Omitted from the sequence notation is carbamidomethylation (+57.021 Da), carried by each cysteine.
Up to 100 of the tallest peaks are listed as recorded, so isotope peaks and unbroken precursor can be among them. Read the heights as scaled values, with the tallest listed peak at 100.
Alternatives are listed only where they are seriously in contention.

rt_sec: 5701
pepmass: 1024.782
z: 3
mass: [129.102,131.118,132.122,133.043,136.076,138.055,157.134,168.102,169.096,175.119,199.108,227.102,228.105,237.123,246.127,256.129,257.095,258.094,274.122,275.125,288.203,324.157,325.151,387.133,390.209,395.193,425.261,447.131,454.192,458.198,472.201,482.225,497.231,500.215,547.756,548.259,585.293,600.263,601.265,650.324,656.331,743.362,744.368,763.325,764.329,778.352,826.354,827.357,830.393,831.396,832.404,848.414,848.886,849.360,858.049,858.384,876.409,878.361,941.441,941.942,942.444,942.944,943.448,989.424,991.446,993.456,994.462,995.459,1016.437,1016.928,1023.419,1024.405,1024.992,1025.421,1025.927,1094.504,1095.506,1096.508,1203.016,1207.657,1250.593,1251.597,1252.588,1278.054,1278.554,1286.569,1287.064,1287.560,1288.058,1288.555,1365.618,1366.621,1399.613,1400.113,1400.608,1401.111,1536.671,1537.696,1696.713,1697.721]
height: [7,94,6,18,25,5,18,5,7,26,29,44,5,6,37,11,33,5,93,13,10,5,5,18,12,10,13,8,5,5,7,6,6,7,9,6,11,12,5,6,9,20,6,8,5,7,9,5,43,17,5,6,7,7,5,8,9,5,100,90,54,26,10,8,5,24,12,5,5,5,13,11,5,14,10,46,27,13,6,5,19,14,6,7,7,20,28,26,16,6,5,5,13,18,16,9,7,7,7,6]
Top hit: ICPEPASSEQYLCGNDGVTYSSACHLR isolated at M+1, probability 90%
Mods: only the fixed ones | Intensity explained: 57% | Bond coverage: 15 of 26 | Protein: Follistatin (FST, P19883)
Identified fragments: 133.043 immonium C(cam), 136.076 immonium Y, 169.096 int(PA), 175.119 y1, 199.108 int(PE-CO), 227.102 int(PE), 228.105 int(PE) isotope, 246.127 a2, 256.129 int(PAS), 274.122 b2, 275.125 b2 isotope, 288.203 y2, 324.157 int(PEP), 387.133 int(CPE), 395.193 int(PEPA), 425.261 y3, 447.131 int(CGND), 472.201 int(PASSE), 482.225 int(PEPAS), 497.231 y8^2+, 500.215 b4, 547.756 y9^2+, 548.259 y9^2+ isotope, 585.293 y4, 600.263 int(PASSEQ), 601.265 int(PASSEQ) isotope, 656.331 y5, 743.362 y6, 744.368 y6 isotope, 830.393 y7, 831.396 y7 isotope, 832.404 y7 2nd isotope, 993.456 y8, 994.462 y8 isotope, 995.459 y8 2nd isotope, 1094.504 y9, 1095.506 y9 isotope, 1096.508 y9 2nd isotope, 1250.593 y11, 1251.597 y11 isotope, 1278.054 y23-NH3^2+, 1278.554 y23-NH3^2+ isotope, 1286.569 y23^2+, 1287.064 y23^2+ isotope, 1287.560 y23^2+ 2nd isotope, 1288.058 y23^2+ 3rd isotope, 1365.618 y12, 1366.621 y12 isotope, 1399.613 y25^2+, 1400.113 y25^2+ isotope, 1400.608 y25^2+ 2nd isotope, 1401.111 y25^2+ 3rd isotope, 1536.671 y14, 1696.713 y15, 1697.721 y15 isotope

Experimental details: In terms of species, the sample is from Homo sapiens. Protease for the digest: trypsin. Fragmented using HCD.